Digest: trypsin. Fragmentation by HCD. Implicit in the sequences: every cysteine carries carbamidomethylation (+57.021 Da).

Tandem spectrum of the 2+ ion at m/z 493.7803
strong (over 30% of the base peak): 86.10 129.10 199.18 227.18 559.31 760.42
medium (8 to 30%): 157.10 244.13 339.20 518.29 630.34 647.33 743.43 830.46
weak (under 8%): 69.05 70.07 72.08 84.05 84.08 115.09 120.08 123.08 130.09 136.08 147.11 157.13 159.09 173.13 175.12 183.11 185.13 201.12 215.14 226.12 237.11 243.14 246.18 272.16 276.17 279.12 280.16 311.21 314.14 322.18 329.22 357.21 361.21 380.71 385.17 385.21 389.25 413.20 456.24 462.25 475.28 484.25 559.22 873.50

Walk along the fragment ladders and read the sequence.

Precursor m/z 493.7803, charge 2+, neutral mass 985.546 Da.

The y series goes from the C-terminus, and its starting value is water plus a proton (19.018):
y1 147.11: +128.09 = K
y2 246.18: +99.07 = V
y3 361.21: +115.03 = D
y4 462.25: +101.04 = T
y5 559.31: +97.06 = P
y6 630.34: +71.03 = A
y7 743.43: +113.09 = L/I
y8 830.46: +87.03 = S
The last y ion falls 156.09 short of MH+, which corresponds to tentatively R, or G + V, order unknown

b ladder, read from the N-terminal end, beginning with a proton (1.007):
b? 157.10: +156.09 = tentatively R, or G + V, order unknown
b? 244.13: +87.03 = S
b? 357.21: +113.08 = L/I

Result: [156.09 Da]SLAPTDVK, incomplete where a mass is shown. Any L could be I.

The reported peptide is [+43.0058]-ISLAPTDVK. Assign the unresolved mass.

156.09 Da is [+43.0058]-I, whose residues add up to 156.090.
Its calculated mass is 985.544 Da, and the precursor gives 985.546.

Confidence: 99%
Interpreted peaks: 86.10 -> immonium L/I, 129.10 -> a1, 559.31 -> y5, 830.46 -> y8, 630.34 -> y6, 157.10 -> b1, 244.13 -> b2, 339.20 -> b3-H2O, 743.43 -> y7, 201.12 -> internal-SL, 314.14 -> internal-PTD, 226.12 -> b2-H2O, 357.21 -> b3, 246.18 -> y2, 70.07 -> immonium P, 173.13 -> internal-SL-CO, 413.20 -> internal-PTDV, 147.11 -> y1, 72.08 -> immonium V, 361.21 -> y3, 385.17 -> internal-APTD, 280.16 -> y5^2, 185.13 -> internal-LA, 157.13 -> internal-LA-CO, 130.09 -> y1-NH3, 183.11 -> internal-SL-H2O, 272.16 -> internal-SLA, 329.22 -> a3, 462.25 -> y4, 84.08 -> immonium K-NH3